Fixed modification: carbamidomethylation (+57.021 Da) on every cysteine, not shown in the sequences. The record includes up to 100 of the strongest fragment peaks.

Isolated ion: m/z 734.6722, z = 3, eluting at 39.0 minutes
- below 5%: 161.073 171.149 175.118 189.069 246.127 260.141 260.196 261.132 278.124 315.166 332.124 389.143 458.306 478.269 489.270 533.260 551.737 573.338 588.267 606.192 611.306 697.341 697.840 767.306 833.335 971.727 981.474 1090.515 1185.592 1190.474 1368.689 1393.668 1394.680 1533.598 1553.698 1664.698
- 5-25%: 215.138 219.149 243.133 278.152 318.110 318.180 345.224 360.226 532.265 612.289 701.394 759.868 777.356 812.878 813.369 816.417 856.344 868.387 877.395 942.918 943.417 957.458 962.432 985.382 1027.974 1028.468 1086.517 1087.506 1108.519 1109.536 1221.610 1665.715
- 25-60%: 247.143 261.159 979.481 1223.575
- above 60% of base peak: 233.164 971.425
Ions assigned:
161.073,internal GM-CO
189.069,internal GM
233.164,a2+
260.141,y2-H2O+
261.159,b2+
278.152,y2+
315.166,internal NSI
318.110,internal GME
318.180,b3+
332.124,internal MEA
478.269,y4+
612.289,y10++
697.341,y12++
697.840,y12++ 13C
777.356,y13++
812.878,y14++
868.387,y15-H2O++
877.395,y15++
942.918,y16++
943.417,y16++ 13C
957.458,y8+
962.432,y17-H2O++
971.425,y17++
1027.974,y18++
1028.468,y18++ 13C
1086.517,y9+
1223.575,y10+
1393.668,y12+
1394.680,y12+ 13C
1553.698,y13+
Likeliest peptide: FLGMEACGIHETTYNSIMK
Chance of being right: 99%
Modifications: only the fixed ones; Mass error: -0.3 ppm; Explained intensity: 58%; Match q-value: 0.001; Order not shown by the fragments: G8-I9, T12-N15, S16-I17, M18-K19

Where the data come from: Species: Nezara viridula. Sample details: material: salivary glands; sex and stage: mature female; extract: soluble protein extract, trypsin digest. Enzyme used for proteolysis: trypsin. Measurements were performed with Q Exactive Plus as the instrument.